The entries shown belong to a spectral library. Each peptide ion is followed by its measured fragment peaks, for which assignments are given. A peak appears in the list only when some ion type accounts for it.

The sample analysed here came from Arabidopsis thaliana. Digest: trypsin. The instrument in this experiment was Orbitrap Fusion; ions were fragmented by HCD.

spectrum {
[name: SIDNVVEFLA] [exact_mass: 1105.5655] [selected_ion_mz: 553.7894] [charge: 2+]
Product m/z   Abundance         ion
     86.097        1.00    imm. L/I
     90.056        0.07          y1
    102.056        0.06      imm. E
    120.082        0.74      imm. F
    173.131        0.41          a2
    201.127        0.10          b2
    203.142        0.22          y2
    214.122        0.04      int NV
    229.122        0.12      int ID
    230.080        0.10      int DN
    233.169        0.10   int FL-28
    249.126        0.06   int EF-28
    261.163        0.08      int FL
    277.122        0.05      int EF
    313.192        0.03     int NVV
    316.155        0.05          b3
    329.151        0.15     int DNV
    376.192        0.08     int VEF
    412.191        0.04       b4-18
    413.172        0.04       b4-17
    428.221        0.08    int DNVV
    430.200        0.08          b4
    501.273        0.06          a5
    511.260        0.13       b5-18
    512.242        0.13       b5-17
    529.270        0.24          b5
    610.328        0.07       b6-18
    611.314        0.08       b6-17
    628.342        0.08          b6
    739.372        0.08       b7-18
    740.362        0.11       b7-17
    757.386        0.14          b7
    887.429        0.04       b8-17
    904.456        0.08          b8
}
Estimated probability: 0.99

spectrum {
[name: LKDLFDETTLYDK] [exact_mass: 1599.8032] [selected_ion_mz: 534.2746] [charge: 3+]
Product m/z   Abundance         ion
    102.055        0.13      imm. E
    120.081        0.53      imm. F
    129.102        0.83       y1-18
    130.086        0.14       y1-17
    136.075        0.17      imm. Y
    147.113        0.24          y1
    187.145        0.13   int TL-28
    201.123        0.32   int DL-28
    215.139        0.17      int TL
    229.119        0.18      int DL
    242.187        0.14          b2
    244.128        0.14       y2-18
    245.078        0.20      int DE
    262.140        0.65          y2
    263.104        0.11      int FD
    357.214        0.20          b3
    366.704        0.12       b6^2+
    376.186        0.08     int DLF
    425.204        1.00          y3
    442.303        0.07          a4
    470.300        0.16          b4
    538.288        0.54          y4
    617.371        0.09          b5
    639.337        0.88          y5
    732.394        0.18          b6
    740.384        0.64          y6
    861.439        0.13          b7
    869.422        0.15          y7
    966.448        0.10       y8-18
    984.458        0.14          y8
}
Estimated probability: 0.99